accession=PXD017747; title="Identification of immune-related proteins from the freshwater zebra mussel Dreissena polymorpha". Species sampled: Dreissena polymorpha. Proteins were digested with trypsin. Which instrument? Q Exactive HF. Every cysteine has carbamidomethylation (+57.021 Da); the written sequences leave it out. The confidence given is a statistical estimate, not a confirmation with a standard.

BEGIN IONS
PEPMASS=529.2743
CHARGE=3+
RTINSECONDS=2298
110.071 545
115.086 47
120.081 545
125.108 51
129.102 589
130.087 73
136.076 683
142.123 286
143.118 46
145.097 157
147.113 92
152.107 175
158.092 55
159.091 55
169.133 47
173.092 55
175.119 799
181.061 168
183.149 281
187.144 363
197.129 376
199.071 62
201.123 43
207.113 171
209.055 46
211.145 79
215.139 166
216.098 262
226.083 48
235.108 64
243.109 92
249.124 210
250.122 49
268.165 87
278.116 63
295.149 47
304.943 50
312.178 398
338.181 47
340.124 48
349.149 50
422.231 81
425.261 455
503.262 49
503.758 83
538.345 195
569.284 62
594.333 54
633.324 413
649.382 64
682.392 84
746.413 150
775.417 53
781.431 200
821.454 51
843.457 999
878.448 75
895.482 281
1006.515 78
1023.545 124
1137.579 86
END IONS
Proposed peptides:
* LTAYNQNNEILHR (high)
Modified residues: none
Chemical formula: C68H108N22O22
Calculated monoisotopic mass: 1584.8009 Da
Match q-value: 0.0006
Measured neutral mass: 1584.801 Da
Peak assignments: 175.119 is y1; 312.178 is y2; 425.261 is y3; 538.345 is y4; 781.431 is y6; 895.482 is y7; 1023.545 is y8; 1137.579 is y9; 569.284 is y9²⁺; 215.139 is b2; 158.092 is y1-NH3; 295.149 is y2-NH3; 649.382 is y5-H2O; 878.448 is y7-NH3; 1006.515 is y8-NH3; 503.262 is y8-H2O²⁺; 503.758 is y8-NH3²⁺; 197.129 is b2-H2O; 268.165 is b3-H2O; 187.144 is a2; 145.097 is int TA-CO; 173.092 is int TA; 207.113 is int AY-CO; 235.108 is int AY; 243.109 is int NQ; 278.116 is int YN; 349.149 is int AYN; 110.071 is H immonium; 136.076 is Y immonium